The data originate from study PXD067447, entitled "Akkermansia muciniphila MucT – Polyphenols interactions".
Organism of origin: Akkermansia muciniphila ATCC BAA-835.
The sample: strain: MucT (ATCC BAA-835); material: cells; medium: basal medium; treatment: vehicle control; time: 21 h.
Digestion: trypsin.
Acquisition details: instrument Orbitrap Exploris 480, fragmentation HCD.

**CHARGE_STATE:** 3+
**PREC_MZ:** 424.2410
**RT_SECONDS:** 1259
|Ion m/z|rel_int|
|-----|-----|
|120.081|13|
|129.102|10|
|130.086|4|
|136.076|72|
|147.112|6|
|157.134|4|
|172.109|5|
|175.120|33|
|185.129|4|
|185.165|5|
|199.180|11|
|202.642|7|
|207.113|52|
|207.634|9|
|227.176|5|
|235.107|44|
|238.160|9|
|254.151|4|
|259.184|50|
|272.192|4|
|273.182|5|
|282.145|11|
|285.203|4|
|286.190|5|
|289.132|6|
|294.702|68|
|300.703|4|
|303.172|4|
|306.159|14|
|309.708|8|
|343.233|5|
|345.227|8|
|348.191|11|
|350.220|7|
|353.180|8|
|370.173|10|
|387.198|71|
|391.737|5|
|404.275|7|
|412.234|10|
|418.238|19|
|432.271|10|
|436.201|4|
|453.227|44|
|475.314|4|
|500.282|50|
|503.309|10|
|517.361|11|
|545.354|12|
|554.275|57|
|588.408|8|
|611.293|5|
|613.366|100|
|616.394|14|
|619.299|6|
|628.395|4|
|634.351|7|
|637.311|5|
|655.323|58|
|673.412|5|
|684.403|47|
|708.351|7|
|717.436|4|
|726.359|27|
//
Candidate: RKFLATTFMR - very strong
PTMs: none
Formula: C58H95N17O13S
Calculated mass: 1269.7016 Da
Explained intensity: 32%
Bonds covered: 8 of 9
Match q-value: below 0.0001
Taxon: Akkermansia muciniphila
Order not fixed by the main ion series: R1-K2
What each peak is: 655.323 y5 | 554.275 y4 | 453.227 y3 | 175.120 y1 | 726.359 y6 | 418.238 parent-18^3 | 616.394 b5 | 306.159 y2 | 120.081 imm F | 545.354 b4 | 517.361 a4 | 432.271 b3 | 207.634 b3-18^2 | 350.220 b6-18^2 | 708.351 y6-18 | 404.275 a3 | 289.132 y2-17 | 637.311 y5-18 | 273.182 b4^2 | 436.201 y3-17 | 285.203 b2 | 717.436 b6